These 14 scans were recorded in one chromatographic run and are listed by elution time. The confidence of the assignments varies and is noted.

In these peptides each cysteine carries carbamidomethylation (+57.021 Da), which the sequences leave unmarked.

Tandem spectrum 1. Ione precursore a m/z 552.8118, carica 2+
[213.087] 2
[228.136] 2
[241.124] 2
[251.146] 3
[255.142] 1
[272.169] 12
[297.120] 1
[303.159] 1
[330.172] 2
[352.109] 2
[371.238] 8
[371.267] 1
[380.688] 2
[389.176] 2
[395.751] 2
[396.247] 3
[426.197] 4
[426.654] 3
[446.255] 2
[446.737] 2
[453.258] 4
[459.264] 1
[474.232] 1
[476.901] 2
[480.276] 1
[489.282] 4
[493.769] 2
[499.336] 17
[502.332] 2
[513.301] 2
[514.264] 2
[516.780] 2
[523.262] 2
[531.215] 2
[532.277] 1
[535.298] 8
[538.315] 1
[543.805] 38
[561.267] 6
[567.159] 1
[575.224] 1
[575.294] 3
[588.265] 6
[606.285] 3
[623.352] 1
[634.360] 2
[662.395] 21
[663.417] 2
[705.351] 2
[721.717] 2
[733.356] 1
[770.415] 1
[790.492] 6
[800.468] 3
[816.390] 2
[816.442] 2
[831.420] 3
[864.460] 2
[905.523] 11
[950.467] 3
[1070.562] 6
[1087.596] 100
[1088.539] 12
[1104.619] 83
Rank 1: QADKYKVPR
Estimated confidence: 0.99
Molecular formula: C49H81N15O14; Intensity explained: 30%; Source protein: Elongation factor G (fusA, B8H414); Measured neutral mass: 1103.609 Da
Matched peaks: 272.169 (y(2)), 371.238 (y(3)), 499.336 (y(4)), 662.395 (y(5)), 790.492 (y(6)), 395.751 (y(6)^2), 905.523 (y(7)), 453.258 (y(7)^2), 606.285 (b(5)), 255.142 (y(2)-NH3), 480.276 (y(8)-NH3^2), 297.120 (b(3)-H2O), 426.197 (b(4)-NH3), 543.805 (precursor-H2O^2)

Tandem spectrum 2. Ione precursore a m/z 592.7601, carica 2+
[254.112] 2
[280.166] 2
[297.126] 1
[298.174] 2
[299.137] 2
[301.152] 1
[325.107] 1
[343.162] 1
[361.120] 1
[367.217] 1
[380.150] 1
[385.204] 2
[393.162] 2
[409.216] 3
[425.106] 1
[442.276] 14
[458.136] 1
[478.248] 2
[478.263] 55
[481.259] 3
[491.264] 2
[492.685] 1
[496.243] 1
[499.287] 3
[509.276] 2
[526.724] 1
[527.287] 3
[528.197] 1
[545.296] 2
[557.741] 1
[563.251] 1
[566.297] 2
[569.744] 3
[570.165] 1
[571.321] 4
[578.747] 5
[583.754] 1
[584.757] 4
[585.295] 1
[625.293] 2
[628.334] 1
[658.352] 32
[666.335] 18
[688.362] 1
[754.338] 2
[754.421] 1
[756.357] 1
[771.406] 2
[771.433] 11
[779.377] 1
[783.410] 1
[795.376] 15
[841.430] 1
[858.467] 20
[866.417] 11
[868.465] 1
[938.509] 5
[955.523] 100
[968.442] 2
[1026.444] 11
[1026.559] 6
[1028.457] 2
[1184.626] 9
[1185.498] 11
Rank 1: ASCAEWAYAR
Estimated confidence: 0.90
Molecular formula: C51H73N15O16S; Intensity explained: 14%; Source protein: Uncharacterized protein (CCNA_01024, A0A0H3C8F9); Measured neutral mass: 1183.506 Da
Matched peaks: 409.216 (y(3)), 666.335 (y(5)), 795.376 (y(6)), 866.417 (y(7)), 1026.444 (y(8)), 583.754 (precursor-H2O^2)
Further peaks fit a co-eluting peptide: TGAPSLSEPVAR/2 at m/z 592.82, with 442.276 (y(4)), 571.321 (y(5)), 658.352 (y(6)), 771.433 (y(7)), 858.467 (y(8)), 955.523 (y(9)), 1026.559 (y(10))

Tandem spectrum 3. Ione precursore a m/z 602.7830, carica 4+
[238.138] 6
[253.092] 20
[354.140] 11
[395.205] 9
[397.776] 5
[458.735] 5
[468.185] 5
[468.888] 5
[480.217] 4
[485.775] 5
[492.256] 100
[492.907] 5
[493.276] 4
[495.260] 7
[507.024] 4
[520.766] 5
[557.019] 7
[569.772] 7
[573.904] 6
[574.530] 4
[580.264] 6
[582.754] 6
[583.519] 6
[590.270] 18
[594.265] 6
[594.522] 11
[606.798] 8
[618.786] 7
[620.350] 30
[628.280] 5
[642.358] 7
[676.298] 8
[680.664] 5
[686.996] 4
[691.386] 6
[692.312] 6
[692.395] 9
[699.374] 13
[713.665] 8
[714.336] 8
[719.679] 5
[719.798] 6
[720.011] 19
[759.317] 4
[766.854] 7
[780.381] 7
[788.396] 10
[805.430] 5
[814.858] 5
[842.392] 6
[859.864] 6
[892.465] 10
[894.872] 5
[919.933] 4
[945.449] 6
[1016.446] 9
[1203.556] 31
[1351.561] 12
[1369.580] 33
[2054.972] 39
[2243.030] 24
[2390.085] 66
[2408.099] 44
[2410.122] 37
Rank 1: DHTPRPSSFGDDGFSNAKPYGR
Estimated confidence: 0.90
Molecular formula: C104H150N32O35; Intensity explained: 46%; Source protein: DEAD-box RNA helicase-like protein (CCNA_01546, A0A0H3C896); Measured neutral mass: 2407.103 Da
Matched peaks: 395.205 (y(3)), 492.256 (y(4)), 620.350 (y(5)), 691.386 (y(6)), 805.430 (y(7)), 892.465 (y(8)), 692.312 (y(13)^2), 2054.972 (y(19)), 253.092 (b(2)), 354.140 (b(3)), 1369.580 (b(13)), 894.872 (b(17)^2), 788.396 (y(7)-NH3), 590.270 (b(5)-NH3), 1351.561 (b(13)-H2O), 676.298 (b(13)-H2O^2), 2408.099 (precursor)

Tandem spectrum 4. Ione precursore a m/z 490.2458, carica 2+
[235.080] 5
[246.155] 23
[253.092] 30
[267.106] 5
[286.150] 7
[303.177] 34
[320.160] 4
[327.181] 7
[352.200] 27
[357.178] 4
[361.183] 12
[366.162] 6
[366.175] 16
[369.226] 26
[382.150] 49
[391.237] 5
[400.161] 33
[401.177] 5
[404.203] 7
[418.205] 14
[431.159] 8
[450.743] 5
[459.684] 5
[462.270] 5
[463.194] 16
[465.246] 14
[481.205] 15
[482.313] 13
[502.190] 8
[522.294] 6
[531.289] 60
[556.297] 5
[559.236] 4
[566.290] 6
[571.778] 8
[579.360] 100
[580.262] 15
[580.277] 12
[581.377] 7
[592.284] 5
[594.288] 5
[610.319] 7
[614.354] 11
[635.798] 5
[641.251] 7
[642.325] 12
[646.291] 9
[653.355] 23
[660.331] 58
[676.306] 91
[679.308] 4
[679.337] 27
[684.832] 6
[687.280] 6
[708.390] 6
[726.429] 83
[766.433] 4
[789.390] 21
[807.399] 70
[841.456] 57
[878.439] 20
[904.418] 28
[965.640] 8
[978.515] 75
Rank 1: TAFELDQR
Estimated confidence: 0.99
Molecular formula: C42H66N12O15; Intensity explained: 25%; Source protein: Ribonucleoside-diphosphate reductase (CCNA_03607, A0A0H3CC10); Measured neutral mass: 978.477 Da
Matched peaks: 303.177 (y(2)), 418.205 (y(3)), 531.289 (y(4)), 660.331 (y(5)), 807.399 (y(6)), 404.203 (y(6)^2), 878.439 (y(7)), 320.160 (b(3)), 286.150 (y(2)-NH3), 401.177 (y(3)-NH3), 642.325 (y(5)-H2O), 789.390 (y(6)-H2O), 357.178 (internal LDQ)
Further peaks fit a co-eluting peptide: HDFPLPPR/2 at m/z 489.76, with 253.092 (b(2)), 369.226 (y(3)), 400.161 (b(3)), 579.360 (y(5)), 726.429 (y(6)), 841.456 (y(7))

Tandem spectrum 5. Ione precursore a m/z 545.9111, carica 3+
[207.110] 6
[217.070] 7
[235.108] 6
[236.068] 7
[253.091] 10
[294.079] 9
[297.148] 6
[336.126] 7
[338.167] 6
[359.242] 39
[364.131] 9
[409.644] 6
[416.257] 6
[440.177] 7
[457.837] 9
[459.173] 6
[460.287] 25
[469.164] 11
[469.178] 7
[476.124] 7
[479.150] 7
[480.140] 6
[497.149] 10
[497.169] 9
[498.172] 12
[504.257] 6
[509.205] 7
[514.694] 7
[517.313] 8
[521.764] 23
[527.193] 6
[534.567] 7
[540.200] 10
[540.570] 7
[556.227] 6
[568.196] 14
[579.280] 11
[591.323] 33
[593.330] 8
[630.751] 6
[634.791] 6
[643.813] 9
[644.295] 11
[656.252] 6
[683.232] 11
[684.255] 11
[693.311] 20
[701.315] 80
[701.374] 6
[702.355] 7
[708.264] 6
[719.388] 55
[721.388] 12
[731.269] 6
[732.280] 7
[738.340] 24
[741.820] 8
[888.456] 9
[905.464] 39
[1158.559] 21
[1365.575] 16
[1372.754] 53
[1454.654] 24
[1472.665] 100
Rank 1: YADEDHWGAMTALR
Estimated confidence: 0.99
Molecular formula: C71H102N20O23S; Intensity explained: 53%; Source protein: TonB-dependent receptor (CCNA_01859, A0A0H3C8C8); Measured neutral mass: 1634.711 Da
Matched peaks: 359.242 (y(3)), 460.287 (y(4)), 591.323 (y(5)), 719.388 (y(7)), 905.464 (y(8)), 521.764 (y(9)^2), 579.280 (y(10)^2), 643.813 (y(11)^2), 701.315 (y(12)^2), 1472.665 (y(13)), 235.108 (b(2)), 731.269 (b(6)), 459.173 (b(7)^2), 701.374 (y(7)-H2O), 702.355 (y(7)-NH3), 888.456 (y(8)-NH3), 634.791 (y(11)-H2O^2), 1454.654 (y(13)-H2O), 207.110 (a(2)), 253.091 (internal DH)

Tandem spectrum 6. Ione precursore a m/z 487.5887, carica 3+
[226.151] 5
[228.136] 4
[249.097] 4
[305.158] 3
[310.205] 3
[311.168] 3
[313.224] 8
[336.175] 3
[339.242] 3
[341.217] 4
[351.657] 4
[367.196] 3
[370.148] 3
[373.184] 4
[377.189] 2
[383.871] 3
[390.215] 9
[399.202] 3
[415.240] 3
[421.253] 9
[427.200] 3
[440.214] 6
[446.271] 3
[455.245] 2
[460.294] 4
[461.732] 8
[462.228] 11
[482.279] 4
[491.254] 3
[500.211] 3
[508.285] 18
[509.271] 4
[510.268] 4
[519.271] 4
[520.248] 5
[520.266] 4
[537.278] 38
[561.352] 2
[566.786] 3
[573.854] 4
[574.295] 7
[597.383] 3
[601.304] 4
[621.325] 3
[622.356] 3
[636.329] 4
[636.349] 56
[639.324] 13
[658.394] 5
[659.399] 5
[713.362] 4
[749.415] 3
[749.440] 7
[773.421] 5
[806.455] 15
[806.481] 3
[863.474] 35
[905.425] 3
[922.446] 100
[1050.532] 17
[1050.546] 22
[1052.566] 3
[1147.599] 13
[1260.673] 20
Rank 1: AELPKPGEMSFVR
Estimated confidence: 0.99
Molecular formula: C65H105N17O19S; Intensity explained: 40%; Source protein: UTP--glucose-1-phosphate uridylyltransferase (CCNA_03752, A0A0H3CCD6); Measured neutral mass: 1459.744 Da
Matched peaks: 421.253 (y(3)), 508.285 (y(4)), 639.324 (y(5)), 922.446 (y(8)), 461.732 (y(8)^2), 1050.546 (y(9)), 1147.599 (y(10)), 574.295 (y(10)^2), 1260.673 (y(11)), 491.254 (y(4)-NH3), 621.325 (y(5)-H2O), 311.168 (y(5)-H2O^2), 905.425 (y(8)-NH3), 509.271 (internal PKPGE)

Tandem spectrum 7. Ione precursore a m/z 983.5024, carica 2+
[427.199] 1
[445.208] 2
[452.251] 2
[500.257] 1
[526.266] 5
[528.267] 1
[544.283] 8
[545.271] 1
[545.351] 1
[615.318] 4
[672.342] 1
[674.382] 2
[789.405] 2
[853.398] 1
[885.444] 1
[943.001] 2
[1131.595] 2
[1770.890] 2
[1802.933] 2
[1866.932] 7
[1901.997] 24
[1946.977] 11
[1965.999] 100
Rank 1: VPM[Oxidation]TVAGYQTLDEELKR
Estimated confidence: 0.99
Molecular formula: C85H140N22O29S; Intensity explained: 75%; Source protein: Transcription elongation factor GreA (greA, B8H1V7); Measured neutral mass: 1964.990 Da
Matched peaks: 545.351 (y(4)), 674.382 (y(5)), 789.405 (y(6)), 1131.595 (y(9)), 885.444 (y(15)^2), 1866.932 (y(16)), 445.208 (b(4)), 544.283 (b(5)), 615.318 (b(6)), 672.342 (b(7)), 1802.933 (y(16)-CH4SO), 427.199 (b(4)-H2O), 526.266 (b(5)-H2O), 1965.999 (precursor)

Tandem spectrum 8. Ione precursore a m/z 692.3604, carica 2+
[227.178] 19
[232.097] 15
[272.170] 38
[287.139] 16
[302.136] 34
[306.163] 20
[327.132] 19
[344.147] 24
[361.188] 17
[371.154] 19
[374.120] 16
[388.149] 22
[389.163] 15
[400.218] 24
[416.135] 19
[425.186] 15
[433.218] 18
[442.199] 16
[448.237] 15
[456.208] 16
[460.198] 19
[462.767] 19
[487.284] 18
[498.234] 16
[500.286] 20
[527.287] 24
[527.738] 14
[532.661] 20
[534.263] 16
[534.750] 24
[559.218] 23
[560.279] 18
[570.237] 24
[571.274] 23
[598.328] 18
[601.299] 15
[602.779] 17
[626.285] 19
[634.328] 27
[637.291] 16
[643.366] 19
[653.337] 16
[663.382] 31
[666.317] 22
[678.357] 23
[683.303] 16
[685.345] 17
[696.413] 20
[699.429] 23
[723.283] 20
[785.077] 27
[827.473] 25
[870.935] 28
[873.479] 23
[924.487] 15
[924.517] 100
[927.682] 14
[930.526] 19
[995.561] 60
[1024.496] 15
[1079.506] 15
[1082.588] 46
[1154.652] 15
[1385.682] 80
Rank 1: TEASAPLIDVDPR
Estimated confidence: 0.50
Close rivals: TEASAPIIDVDPR, 0.50
These differ only by I and L, which have the same mass.
Measured neutral mass: 1382.706 Da
Matched peaks, assuming the first: 272.170 (y(2)), 601.299 (y(5)), 827.473 (y(7)), 924.517 (y(8)), 462.767 (y(8)^2), 995.561 (y(9)), 1082.588 (y(10)), 302.136 (b(3)), 389.163 (b(4)), 460.198 (b(5)), 371.154 (b(4)-H2O), 442.199 (b(5)-H2O)

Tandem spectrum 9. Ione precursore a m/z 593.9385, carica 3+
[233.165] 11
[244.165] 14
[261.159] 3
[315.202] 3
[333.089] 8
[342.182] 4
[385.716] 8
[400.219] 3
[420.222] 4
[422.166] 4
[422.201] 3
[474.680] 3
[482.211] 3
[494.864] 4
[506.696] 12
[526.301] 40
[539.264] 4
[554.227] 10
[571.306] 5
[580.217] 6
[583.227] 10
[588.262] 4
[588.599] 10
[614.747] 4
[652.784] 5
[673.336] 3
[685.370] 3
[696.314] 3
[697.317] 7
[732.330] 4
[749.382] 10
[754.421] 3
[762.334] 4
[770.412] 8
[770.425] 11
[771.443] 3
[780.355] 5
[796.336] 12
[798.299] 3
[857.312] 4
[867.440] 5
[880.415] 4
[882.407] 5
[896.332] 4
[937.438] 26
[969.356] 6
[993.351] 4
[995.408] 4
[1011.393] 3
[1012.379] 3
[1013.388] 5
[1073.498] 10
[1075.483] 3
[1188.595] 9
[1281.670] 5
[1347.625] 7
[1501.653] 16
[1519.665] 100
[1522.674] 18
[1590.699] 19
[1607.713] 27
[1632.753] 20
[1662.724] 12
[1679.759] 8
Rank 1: FIGDCLHGMSLEGTSR
Estimated confidence: 0.90
Molecular formula: C74H118N22O25S2; Intensity explained: 38%; Source protein: Two-component response regulator (CCNA_02783, A0A0H3CD37); Measured neutral mass: 1778.794 Da
Matched peaks: 420.222 (y(4)), 749.382 (y(7)), 880.415 (y(8)), 937.438 (y(9)), 1347.625 (y(12)), 1519.665 (y(14)), 1632.753 (y(15)), 261.159 (b(2)), 422.201 (b(7)^2), 1501.653 (y(14)-H2O), 882.407 (b(8)-H2O), 233.165 (a(2)), 588.262 (precursor-NH3^3), 333.089 (internal GDC)

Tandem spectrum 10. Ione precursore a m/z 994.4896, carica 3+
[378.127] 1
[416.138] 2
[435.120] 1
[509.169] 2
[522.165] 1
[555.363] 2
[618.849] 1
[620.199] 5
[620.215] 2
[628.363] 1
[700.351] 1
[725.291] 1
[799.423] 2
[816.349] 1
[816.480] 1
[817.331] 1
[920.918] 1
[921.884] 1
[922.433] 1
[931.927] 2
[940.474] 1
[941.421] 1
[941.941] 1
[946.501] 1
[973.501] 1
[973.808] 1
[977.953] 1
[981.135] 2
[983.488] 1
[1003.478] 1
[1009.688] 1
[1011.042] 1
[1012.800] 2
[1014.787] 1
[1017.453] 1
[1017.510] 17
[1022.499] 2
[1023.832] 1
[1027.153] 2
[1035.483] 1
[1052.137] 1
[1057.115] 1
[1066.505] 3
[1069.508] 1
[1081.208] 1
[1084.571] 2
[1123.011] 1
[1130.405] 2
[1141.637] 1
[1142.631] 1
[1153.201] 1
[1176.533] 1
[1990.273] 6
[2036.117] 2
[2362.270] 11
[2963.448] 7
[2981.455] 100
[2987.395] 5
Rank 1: M[Oxidation]GDDGQPVFQSNHAGGILGGISSGQPIVAR
Estimated confidence: 0.60
Close rivals: something else, 0.40
Measured neutral mass: 2980.447 Da
Matched peaks: 555.363 (y(5)), 1141.637 (y(12)), 2362.270 (y(24)), 435.120 (b(4)), 620.199 (b(6)), 920.918 (b(18)^2), 977.953 (b(20)^2), 2981.455 (precursor), 1142.631 (y(12) 13C)

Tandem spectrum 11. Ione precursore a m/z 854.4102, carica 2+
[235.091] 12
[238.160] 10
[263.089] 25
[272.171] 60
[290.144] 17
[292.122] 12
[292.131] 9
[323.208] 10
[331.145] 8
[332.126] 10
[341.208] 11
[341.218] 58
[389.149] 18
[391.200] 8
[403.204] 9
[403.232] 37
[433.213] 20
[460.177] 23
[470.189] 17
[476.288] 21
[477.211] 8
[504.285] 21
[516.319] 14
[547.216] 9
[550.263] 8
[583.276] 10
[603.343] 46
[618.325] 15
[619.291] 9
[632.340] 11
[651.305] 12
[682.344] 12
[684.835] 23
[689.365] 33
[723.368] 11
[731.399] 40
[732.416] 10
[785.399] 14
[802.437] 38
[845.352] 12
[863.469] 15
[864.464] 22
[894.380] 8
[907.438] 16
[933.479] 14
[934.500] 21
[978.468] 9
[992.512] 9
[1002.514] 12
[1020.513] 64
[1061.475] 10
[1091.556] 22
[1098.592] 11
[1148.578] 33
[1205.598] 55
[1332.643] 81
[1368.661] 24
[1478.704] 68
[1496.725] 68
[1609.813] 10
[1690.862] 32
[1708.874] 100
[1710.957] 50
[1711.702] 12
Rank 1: MMLPDQEIVTYDPR
Estimated confidence: 0.99
Molecular formula: C74H118N18O24S2; Intensity explained: 16%; Source protein: Lipopolysaccharide biosynthesis protein (CCNA_00667, A0A0H3C6B7); Measured neutral mass: 1706.806 Da
Matched peaks: 272.171 (y(2)), 550.263 (y(4)), 651.305 (y(5)), 863.469 (y(7)), 992.512 (y(8)), 1332.643 (y(11)), 723.368 (y(12)^2), 263.089 (b(2)), 845.352 (b(7)), 235.091 (a(2))
Further peaks fit a co-eluting peptide: VLQYGGASMAQSILDR/2 at m/z 854.94, with 290.144 (y(2)), 341.218 (b(3)), 403.232 (y(3)), 504.285 (b(4)), 516.319 (y(4)), 603.343 (y(5)), 618.325 (b(6)), 689.365 (b(7)), 802.437 (y(7)), 907.438 (b(9)), 933.479 (y(8)), 978.468 (b(10)), 1020.513 (y(9)), 1091.556 (y(10)), 1148.578 (y(11)), 1205.598 (y(12)), 1368.661 (y(13)), 1496.725 (y(14)), 1609.813 (y(15))

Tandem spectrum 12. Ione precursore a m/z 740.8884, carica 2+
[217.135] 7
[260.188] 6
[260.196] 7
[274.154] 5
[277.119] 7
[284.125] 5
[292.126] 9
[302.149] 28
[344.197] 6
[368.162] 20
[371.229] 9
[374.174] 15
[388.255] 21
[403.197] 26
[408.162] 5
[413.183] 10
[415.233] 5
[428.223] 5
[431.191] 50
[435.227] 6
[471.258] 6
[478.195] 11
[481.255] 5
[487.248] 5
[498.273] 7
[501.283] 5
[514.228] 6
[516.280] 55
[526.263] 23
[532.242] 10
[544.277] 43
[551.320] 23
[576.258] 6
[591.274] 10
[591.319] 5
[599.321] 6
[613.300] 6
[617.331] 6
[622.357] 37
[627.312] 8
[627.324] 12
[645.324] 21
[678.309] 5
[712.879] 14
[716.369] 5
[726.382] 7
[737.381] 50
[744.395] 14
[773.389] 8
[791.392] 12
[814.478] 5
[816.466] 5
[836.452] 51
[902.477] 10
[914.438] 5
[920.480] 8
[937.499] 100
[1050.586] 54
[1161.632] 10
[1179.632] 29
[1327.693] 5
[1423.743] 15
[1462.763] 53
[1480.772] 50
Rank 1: GPFELTVDAYQIK
Estimated confidence: 0.99
Molecular formula: C69H105N15O21; Intensity explained: 73%; Source protein: TonB-dependent outer membrane receptor (CCNA_01738, A0A0H3C848); Measured neutral mass: 1479.762 Da
Matched peaks: 260.196 (y(2)), 388.255 (y(3)), 551.320 (y(4)), 622.357 (y(5)), 737.381 (y(6)), 836.452 (y(7)), 937.499 (y(8)), 1050.586 (y(9)), 1179.632 (y(10)), 1423.743 (y(12)), 302.149 (b(3)), 431.191 (b(4)), 544.277 (b(5)), 645.324 (b(6)), 744.395 (b(7)), 371.229 (y(3)-NH3), 920.480 (y(8)-NH3), 413.183 (b(4)-H2O), 526.263 (b(5)-H2O), 627.312 (b(6)-H2O), 726.382 (b(7)-H2O), 274.154 (a(3)), 403.197 (a(4)), 516.280 (a(5)), 617.331 (a(6)), 1480.772 (precursor), 277.119 (internal FE), 374.174 (internal PFE), 478.195 (internal DAYQ)

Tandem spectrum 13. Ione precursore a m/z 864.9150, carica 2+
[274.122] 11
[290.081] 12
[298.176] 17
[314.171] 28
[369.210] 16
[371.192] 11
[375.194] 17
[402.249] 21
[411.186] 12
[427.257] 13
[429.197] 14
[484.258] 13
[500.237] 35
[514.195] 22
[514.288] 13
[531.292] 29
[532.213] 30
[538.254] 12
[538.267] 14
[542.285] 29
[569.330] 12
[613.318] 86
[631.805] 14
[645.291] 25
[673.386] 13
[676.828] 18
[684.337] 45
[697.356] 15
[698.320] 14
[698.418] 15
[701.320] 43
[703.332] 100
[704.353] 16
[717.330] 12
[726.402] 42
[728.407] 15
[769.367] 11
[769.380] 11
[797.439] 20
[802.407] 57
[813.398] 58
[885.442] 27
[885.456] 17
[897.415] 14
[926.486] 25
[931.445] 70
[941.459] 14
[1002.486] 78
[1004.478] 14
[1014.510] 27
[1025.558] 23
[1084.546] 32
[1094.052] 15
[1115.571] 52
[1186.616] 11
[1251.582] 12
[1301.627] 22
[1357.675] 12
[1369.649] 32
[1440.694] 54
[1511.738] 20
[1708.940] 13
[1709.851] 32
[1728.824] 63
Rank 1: ELECLAQAIYYEAR
Estimated confidence: 0.90
Molecular formula: C76H117N19O25S; Intensity explained: 18%; Source protein: Cell wall hydrolase family protein (CCNA_03062, A0A0H3CDU3); Measured neutral mass: 1727.815 Da
Matched peaks: 375.194 (y(3)), 538.267 (y(4)), 701.320 (y(5)), 885.442 (y(7)), 1084.546 (y(9)), 1357.675 (y(11)), 532.213 (b(4)), 645.291 (b(5)), 514.195 (b(4)-H2O), 698.320 (b(6)-H2O), 897.415 (b(8)-H2O), 1728.824 (precursor)
Further peaks fit a co-eluting peptide: LAELDALAEVGDEAGVR/2 at m/z 864.45, with 314.171 (b(3)), 402.249 (y(4)), 427.257 (b(4)), 531.292 (y(5)), 542.285 (b(5)), 613.318 (b(6)), 726.402 (b(7)), 797.439 (b(8)), 802.407 (y(8)), 926.486 (b(9)), 931.445 (y(9)), 1002.486 (y(10)), 1025.558 (b(10)), 1115.571 (y(11)), 1186.616 (y(12)), 1301.627 (y(13))

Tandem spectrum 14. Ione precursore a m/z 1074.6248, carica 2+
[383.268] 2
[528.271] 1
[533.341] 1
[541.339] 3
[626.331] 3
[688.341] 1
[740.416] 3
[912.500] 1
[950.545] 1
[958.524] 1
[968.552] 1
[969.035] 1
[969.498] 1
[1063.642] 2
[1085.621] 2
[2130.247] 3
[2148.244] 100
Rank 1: IVLIGDEPLLPYQRPPLSK
Estimated confidence: 0.90
Molecular formula: C101H166N24O27; Intensity explained: 88%; Source protein: Phenylpropionate dioxygenase ferredoxin reductase subunit (CCNA_03640, A0A0H3CFH7); Measured neutral mass: 2147.235 Da
Matched peaks: 541.339 (y(5)), 1085.621 (y(9)), 968.552 (y(17)^2), 740.416 (b(7)), 950.545 (b(9)), 1063.642 (b(10)), 2148.244 (precursor)

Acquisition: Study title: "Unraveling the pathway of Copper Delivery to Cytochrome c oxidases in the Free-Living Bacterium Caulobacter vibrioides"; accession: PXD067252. Organism: Caulobacter vibrioides NA1000. Sample conditions: strain: NA1000; material: whole cells. Enzymatic digestion was performed using trypsin. Spectra from timsTOF Pro.